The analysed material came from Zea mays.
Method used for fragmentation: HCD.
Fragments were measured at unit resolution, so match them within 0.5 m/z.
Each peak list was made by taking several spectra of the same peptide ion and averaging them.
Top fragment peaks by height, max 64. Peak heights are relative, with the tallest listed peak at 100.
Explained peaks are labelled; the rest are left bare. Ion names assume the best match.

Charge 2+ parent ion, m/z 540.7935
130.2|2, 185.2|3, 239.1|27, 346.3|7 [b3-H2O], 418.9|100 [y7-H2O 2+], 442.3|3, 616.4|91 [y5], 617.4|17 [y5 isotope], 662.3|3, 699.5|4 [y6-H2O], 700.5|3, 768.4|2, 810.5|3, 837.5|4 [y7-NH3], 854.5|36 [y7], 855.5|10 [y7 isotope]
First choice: LIHTPNTER 0.90
Elemental formula: C46H77N15O15; Calculated mass: 1079.5724 Da; Cleavages seen: 2 of 8; Residues the ladder does not order: H3-T4, P5-R9